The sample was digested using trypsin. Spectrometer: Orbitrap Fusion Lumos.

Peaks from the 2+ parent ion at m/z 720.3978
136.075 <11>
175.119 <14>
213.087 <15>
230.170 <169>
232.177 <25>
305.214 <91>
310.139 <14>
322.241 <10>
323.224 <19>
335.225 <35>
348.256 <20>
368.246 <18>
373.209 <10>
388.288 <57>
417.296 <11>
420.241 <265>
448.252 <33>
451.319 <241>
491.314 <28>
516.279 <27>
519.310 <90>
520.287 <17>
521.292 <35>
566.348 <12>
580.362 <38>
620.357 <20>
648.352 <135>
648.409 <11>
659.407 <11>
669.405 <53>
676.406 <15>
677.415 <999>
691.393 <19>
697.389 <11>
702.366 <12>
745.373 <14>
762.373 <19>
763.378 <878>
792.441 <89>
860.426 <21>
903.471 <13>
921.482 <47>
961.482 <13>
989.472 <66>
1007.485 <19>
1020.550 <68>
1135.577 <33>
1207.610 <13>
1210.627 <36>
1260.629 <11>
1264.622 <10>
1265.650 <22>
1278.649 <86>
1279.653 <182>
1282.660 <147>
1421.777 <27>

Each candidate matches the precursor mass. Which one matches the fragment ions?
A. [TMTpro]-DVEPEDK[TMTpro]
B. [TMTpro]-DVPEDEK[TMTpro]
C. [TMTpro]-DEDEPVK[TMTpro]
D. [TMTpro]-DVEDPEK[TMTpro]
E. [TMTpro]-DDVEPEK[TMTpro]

[TMTpro]-DVEDPEK[TMTpro], option D.

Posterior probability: 99%
Explained peaks: y3 at 677.415 | b4 at 763.378 | b1 at 420.241 | y1 at 451.319 | b3 at 648.352 | cleaved tag at 305.214 | b2 at 519.310 | y4 at 792.441 | y6 at 1020.550 | b6 at 989.472 | y5 at 921.482 | y2 at 580.362 | a2 at 491.314 | b5 at 860.426 | a3 at 620.357 | internal DP at 213.087 | b4-H2O at 745.373 | y5-H2O at 903.471 | a6 at 961.482 | y3-H2O at 659.407